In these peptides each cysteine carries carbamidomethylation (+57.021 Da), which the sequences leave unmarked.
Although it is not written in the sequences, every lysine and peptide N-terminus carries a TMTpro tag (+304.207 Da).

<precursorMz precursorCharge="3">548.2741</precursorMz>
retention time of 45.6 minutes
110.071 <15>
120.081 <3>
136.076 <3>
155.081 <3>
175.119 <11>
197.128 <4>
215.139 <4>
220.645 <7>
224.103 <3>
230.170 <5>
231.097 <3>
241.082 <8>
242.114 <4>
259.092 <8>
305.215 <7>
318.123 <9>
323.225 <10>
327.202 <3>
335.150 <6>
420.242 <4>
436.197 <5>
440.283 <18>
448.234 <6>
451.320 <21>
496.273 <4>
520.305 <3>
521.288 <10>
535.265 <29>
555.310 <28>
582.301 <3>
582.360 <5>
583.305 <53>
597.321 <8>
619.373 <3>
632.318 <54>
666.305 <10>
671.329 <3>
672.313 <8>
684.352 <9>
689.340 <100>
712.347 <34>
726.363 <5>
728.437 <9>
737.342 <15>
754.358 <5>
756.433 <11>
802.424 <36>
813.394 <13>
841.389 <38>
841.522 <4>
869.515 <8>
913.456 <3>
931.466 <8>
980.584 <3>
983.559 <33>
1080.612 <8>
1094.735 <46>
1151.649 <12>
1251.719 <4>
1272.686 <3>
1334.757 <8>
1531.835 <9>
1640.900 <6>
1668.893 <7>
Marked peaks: y1 = 175.119; y2 = 335.150; y3 = 448.234; y4 = 535.265; y5 = 632.318; y6 = 689.340; y7 = 802.424; y8 = 931.466; b1 = 420.242; b2 = 583.305; b3 = 712.347; b4 = 841.389; y2-NH3 = 318.123; y6-H2O = 671.329; y6-NH3 = 672.313; y8-H2O = 913.456; a2 = 555.310; a3 = 684.352; a4 = 813.394; int. GP = 155.081; int. GPS-H2O = 224.103; int. EE-CO = 231.097; int. EE-H2O = 241.082; int. GPS = 242.114; int. EE = 259.092; immonium Y = 136.076; whole tag = 305.215
Assignment: DYEEIGPSICR (confidence 0.99)
Theoretical neutral mass: 1641.7993 Da | Share of listed intensity explained: 59% | Backbone bonds with an ion: 10 of 10 | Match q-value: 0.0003 | Measured neutral mass: 1641.800 Da

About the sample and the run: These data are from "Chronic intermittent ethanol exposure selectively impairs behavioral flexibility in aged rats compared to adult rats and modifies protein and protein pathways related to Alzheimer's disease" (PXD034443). The material is from Rattus norvegicus. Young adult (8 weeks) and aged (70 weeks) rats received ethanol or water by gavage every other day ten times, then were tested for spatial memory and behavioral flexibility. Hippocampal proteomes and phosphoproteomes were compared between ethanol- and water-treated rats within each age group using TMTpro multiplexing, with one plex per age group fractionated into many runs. Experimental condition: material: hippocampus; time: young adult (8 weeks old at start); tmt mix: ethanol gavage and water gavage rats; fraction: 15. Digestion protease: trypsin. Recorded on Q Exactive HF.